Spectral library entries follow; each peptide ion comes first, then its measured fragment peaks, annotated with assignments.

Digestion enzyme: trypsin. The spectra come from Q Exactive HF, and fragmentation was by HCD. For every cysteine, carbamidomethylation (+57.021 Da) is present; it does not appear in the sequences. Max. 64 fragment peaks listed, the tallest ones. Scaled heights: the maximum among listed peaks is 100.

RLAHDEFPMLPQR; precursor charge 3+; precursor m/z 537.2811
• 116.071 ... 8
• 120.081 ... 78 imm. F
• 129.103 ... 33
• 130.086 ... 12
• 136.076 ... 57
• 147.113 ... 13
• 153.102 ... 20
• 158.093 ... 7 y1-NH3
• 159.092 ... 7
• 159.113 ... 10
• 167.056 ... 6
• 175.119 ... 47 y1
• 178.054 ... 8
• 185.165 ... 9
• 187.145 ... 7
• 199.181 ... 11
• 201.106 ... 23 int PM-CO
• 207.113 ... 10
• 210.026 ... 15
• 215.140 ... 10
• 220.027 ... 31
• 220.055 ... 7
• 225.651 ... 29
• 226.119 ... 24 int PQ
• 227.176 ... 6
• 229.100 ... 25 int PM
• 239.648 ... 47 b4²⁺
• 243.139 ... 7
• 245.077 ... 7 int DE
• 253.093 ... 6 int HD
• 261.169 ... 22
• 286.151 ... 6 y2-NH3
• 297.161 ... 100 b5²⁺
• 299.062 ... 18
• 313.233 ... 11 a3
• 340.198 ... 7
• 341.230 ... 37 b3
• 342.185 ... 6 int PML
• 347.686 ... 25
• 361.683 ... 49 b6²⁺
• 366.177 ... 7
• 383.204 ... 41 y3-NH3
• 400.231 ... 58 y3
• 412.215 ... 6
• 416.037 ... 6
• 435.220 ... 11 b7²⁺
• 450.293 ... 9 a4
• 478.288 ... 22 b4
• 496.291 ... 6 y4-NH3
• 513.315 ... 34 y4
• 576.292 ... 11 b5-NH3
• 593.316 ... 45 b5
• 644.357 ... 39 y5
• 694.364 ... 14 a6
• 708.414 ... 9
• 722.359 ... 34 b6
• 724.380 ... 8 y6-NH3
• 741.410 ... 80 y6
• 841.432 ... 19 a7
• 843.470 ... 7
• 848.444 ... 6
• 869.425 ... 17 b7
• 871.464 ... 7
• 888.475 ... 11 y7
Chance of being right: 0.99